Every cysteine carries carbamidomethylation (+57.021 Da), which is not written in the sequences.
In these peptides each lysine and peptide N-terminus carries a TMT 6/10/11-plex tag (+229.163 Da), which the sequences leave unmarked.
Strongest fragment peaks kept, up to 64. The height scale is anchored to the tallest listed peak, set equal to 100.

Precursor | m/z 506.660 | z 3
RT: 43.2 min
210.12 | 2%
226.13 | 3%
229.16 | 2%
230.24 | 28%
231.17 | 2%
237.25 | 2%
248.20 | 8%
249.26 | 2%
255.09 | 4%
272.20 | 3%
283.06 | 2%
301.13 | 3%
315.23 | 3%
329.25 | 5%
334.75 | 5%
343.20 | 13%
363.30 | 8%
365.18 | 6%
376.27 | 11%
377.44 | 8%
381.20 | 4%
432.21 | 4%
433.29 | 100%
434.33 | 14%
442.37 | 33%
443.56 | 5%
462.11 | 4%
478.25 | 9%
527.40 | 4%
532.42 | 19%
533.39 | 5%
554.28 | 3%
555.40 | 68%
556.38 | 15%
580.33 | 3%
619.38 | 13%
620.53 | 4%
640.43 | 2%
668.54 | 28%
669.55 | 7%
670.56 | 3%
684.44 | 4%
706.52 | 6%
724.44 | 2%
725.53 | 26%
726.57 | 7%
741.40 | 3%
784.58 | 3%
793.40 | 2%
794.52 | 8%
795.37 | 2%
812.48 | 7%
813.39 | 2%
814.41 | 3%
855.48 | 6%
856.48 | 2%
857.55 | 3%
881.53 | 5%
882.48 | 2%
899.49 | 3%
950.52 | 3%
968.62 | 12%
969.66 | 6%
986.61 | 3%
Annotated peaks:
y1 +K	376.27
y2 +G	433.29
y3 +V	532.42
y4 +S	619.38
y5 +S	706.52
y6 +S	793.40
b1 +L	343.20
b2 +V	442.37
b3 +L	555.40
b4 +L	668.54
b5 +G	725.53
b5^2+	363.30
b6 +S	812.48
b7 +S	899.49
b8 +S	986.61
b8-18	968.62
a1	315.23
a3	527.40
y2 isotope	434.33
b2 isotope	443.56
y3 isotope	533.39
b3 isotope	556.38
y4 isotope	620.53
b4 isotope	669.55
b5 isotope	726.57
b6 isotope	813.39
b8-18 isotope	969.66
Candidate sequences:
- LVLLGSSSVGK (prob. 99%)
PTMs: only the fixed ones
Protein match: Ras-related protein Rab-17 (Rab17, P35292)
Organism: Mus musculus
Observed mass: 1516.958 Da
Stretches of unproven order: none

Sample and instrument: Species: Mus musculus. enzyme=trypsin. Analysis was carried out on Orbitrap Eclipse. The fragment scans are low resolution (about ±0.5 m/z).